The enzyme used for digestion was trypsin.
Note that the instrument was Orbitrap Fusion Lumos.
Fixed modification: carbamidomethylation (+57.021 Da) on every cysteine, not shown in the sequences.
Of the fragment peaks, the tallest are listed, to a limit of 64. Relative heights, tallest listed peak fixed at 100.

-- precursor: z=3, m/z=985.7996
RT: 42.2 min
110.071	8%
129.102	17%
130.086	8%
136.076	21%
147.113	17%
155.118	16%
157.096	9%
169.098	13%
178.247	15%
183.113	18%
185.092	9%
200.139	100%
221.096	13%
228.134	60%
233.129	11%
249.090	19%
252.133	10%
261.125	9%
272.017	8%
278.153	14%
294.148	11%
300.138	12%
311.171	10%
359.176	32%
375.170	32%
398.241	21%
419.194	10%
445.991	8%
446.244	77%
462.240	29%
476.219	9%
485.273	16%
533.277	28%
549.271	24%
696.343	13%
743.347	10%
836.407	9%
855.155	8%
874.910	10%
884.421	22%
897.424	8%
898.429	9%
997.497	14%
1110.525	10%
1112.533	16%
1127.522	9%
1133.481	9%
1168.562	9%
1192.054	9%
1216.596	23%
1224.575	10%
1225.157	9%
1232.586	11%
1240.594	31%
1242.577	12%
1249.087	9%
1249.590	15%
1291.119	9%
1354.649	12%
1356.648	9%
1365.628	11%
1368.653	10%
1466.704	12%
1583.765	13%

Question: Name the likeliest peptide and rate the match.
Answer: NLM(+15.99)TPYGTLNNHTQLEDLSTYSPAMK (99%)

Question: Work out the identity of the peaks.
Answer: 110.07 -> imm H, 129.10 -> y1-18, 130.09 -> y1-17, 136.08 -> imm Y, 147.11 -> y1, 157.10 -> internal SP-28, 169.10 -> internal PA, 185.09 -> internal SP, 200.14 -> a2, 221.10 -> internal M(+15.99)T-28, 228.13 -> b2, 249.09 -> internal M(+15.99)T, 261.13 -> y2-17, 278.15 -> y2, 300.14 -> internal PAM, 311.17 -> b3-64, 375.17 -> b3, 419.19 -> internal TPYG, 446.24 -> y4, 476.22 -> b4, 533.28 -> y5, 696.34 -> y6, 884.42 -> y8, 997.50 -> y9, 1110.53 -> y20^2, 1112.53 -> y10, 1240.59 -> y22^2, 1291.12 -> y23^2, 1354.65 -> y12, 1583.77 -> y14

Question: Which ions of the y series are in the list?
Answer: y1, y2, y4, y5, y6, y8, y9, y10, y12, y14, y20, y22 and y23.

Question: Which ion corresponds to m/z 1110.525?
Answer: m/z 1110.525 is assigned as y20^2, that is, the last 20 residues (GTLNNHTQLEDLSTYSPAMK), charge 2+.